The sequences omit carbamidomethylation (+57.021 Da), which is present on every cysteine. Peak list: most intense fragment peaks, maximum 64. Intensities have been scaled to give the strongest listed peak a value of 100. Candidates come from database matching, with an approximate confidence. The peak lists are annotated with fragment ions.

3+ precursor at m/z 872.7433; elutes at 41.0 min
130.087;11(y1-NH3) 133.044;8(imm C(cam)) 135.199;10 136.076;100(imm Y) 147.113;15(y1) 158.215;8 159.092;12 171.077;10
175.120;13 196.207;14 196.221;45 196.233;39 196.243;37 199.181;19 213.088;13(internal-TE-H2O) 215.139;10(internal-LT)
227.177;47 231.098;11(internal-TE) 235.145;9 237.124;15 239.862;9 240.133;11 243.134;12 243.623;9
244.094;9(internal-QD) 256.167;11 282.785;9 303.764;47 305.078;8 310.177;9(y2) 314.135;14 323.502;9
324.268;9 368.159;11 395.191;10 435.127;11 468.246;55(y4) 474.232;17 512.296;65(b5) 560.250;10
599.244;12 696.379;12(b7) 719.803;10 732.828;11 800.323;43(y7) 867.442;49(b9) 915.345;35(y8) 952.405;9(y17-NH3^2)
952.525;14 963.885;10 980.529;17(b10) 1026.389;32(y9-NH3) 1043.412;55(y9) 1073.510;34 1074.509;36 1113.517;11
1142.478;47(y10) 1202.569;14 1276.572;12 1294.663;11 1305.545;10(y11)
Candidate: ARVANPSGNLTETYVQDCGDGTYK (very high, 99%)
Chemical formula: C109H170N32O41S; Theoretical neutral mass: 2615.1922 Da; Matched intensity: 48%; Bond coverage: 12 of 23; Protein: Filamin A (FLNA, F7BH02); Position in protein: 1295-1318; Organism: Equus caballus

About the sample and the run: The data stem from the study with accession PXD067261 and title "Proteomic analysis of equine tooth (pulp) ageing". Sample origin: Equus caballus. Conditions of this sample: material: dental pulp of cheek tooth; extract: guanidine hydrochloride extract. The digestion used trypsin. Tandem mass spectra were obtained on Q Exactive HF.